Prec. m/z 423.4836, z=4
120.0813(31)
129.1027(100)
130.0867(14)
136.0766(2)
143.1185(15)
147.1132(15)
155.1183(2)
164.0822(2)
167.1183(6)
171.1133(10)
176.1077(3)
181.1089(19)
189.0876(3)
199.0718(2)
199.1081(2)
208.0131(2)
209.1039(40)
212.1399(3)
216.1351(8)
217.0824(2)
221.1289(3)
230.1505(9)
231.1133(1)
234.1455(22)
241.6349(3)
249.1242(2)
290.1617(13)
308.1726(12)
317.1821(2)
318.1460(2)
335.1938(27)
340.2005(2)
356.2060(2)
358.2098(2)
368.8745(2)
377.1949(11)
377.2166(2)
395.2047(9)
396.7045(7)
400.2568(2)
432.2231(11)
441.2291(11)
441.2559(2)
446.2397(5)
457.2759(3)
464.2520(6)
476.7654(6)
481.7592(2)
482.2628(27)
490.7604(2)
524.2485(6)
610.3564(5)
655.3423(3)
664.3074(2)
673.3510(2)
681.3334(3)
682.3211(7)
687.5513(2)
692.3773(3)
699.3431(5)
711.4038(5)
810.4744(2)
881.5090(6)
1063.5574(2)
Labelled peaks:
120.0813: imm. F
129.1027: y1-H2O
130.0867: y1-NH3
143.1185: int AV-CO
147.1132: y1
171.1133: int AV
181.1089: a2
189.0876: int TS
199.0718: int SE-H2O
209.1039: b2
212.1399: int TK-H2O
216.1351: y2-H2O
217.0824: int SE
221.1289: int FT-CO
230.1505: int TK
231.1133: int FT-H2O
234.1455: y2
241.6349: y4 2+
249.1242: int FT
290.1617: b3-H2O
308.1726: b3
317.1821: y3-H2O
335.1938: y3
356.2060: y6 2+
358.2098: int GTKA
377.1949: b4-H2O
377.2166: int TKF
395.2047: b4
396.7045: b8-H2O 2+
400.2568: int TKAV
432.2231: b9-H2O 2+
441.2291: b9 2+
441.2559: y8 2+
464.2520: y4-H2O
481.7592: b10-H2O 2+
482.2628: y4
490.7604: b10 2+
524.2485: b5
610.3564: y5
664.3074: b7-H2O
682.3211: b7
692.3773: y13 2+
711.4038: y6
810.4744: y7
881.5090: y8
1063.5574: b11-H2O
Top candidate: HAVSEGTKAVTKFTSK, very high
Modifications: none
Formula: C74H123N21O24
Mass error: +0.2 ppm
Bond coverage: 13 of 15
Protein: Histone H2B (PF3D7_1105100, Q8IIV1)
Organism: Plasmodium falciparum
Measured neutral mass: 1689.905 Da
Stretches of unproven order: H1-A2, G6-T7

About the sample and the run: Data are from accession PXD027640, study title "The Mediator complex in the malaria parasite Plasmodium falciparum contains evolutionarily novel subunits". Origin (species): Plasmodium falciparum 3D7. Conditions of this sample: strain: 3D7; genotype: PfMed31 HA-tagged; treatment: bait: PfMed31-HA. Cleaved with trypsin. Instrument of acquisition: Q Exactive.